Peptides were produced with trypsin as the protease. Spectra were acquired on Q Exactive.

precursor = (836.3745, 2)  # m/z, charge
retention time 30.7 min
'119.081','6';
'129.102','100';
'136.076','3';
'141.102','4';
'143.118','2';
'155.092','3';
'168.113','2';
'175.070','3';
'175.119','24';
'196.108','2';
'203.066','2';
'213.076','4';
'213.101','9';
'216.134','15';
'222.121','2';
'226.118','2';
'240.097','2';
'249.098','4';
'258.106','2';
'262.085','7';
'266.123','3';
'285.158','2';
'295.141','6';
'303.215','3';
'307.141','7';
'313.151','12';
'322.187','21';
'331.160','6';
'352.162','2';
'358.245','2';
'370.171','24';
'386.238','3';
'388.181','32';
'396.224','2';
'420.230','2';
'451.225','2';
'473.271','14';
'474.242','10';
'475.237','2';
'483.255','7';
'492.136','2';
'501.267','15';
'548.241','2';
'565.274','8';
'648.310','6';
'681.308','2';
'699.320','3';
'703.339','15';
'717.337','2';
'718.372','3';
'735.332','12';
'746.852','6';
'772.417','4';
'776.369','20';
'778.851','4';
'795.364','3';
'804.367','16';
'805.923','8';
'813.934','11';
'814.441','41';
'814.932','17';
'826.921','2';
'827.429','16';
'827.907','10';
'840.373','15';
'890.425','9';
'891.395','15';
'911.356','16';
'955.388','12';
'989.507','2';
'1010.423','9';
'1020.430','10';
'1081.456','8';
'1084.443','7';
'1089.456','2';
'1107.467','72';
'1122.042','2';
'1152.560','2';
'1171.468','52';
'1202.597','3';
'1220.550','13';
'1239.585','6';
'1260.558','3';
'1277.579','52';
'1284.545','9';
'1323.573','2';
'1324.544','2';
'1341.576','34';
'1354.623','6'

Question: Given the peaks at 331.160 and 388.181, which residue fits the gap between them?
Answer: The step is 57.021; glycine (G) has residue mass 57.021 and matches it.

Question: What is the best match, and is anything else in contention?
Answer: DSKGISEDQM[+15.9949]NEFR (confidence 90%)

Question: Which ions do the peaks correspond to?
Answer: a2 at 175.07, y1 at 175.12, b2 at 203.07, SK internal at 216.13, b3-H2O at 313.15, y2 at 322.19, b3 at 331.16, b4-H2O at 370.17, SKGI internal at 386.24, b4 at 388.18, y3 at 451.23, a5 at 473.27, b5-H2O at 483.26, b5 at 501.27, y4-NH3 at 548.24, y4 at 565.27, y5-CH4SO at 648.31, b7-H2O at 699.32, y12-CH4SO^2 at 703.34, b7 at 717.34, y12^2 at 735.33, y13-CH4SO^2 at 746.85, y6-CH4SO at 776.37, y13^2 at 778.85, prec-CH4SO^2 at 804.37, y6 at 840.37, y7-CH4SO at 891.40, y7 at 955.39, y8-CH4SO at 1020.43, y8 at 1084.44, b10-H2O at 1089.46, b10 at 1107.47, y9 at 1171.47, y10-CH4SO at 1220.55, y11-CH4SO at 1277.58, y10 at 1284.55, y11-H2O at 1323.57, y11-NH3 at 1324.54, y11 at 1341.58
Likely co-fragmented peptide: TC[+57.0215]SNQAVSC[+57.0215]EDLC[+57.0215]K (2+), giving b2 at 262.09, y2 at 307.14, y3 at 420.23, y7 at 911.36, y8 at 1010.42, y9 at 1081.46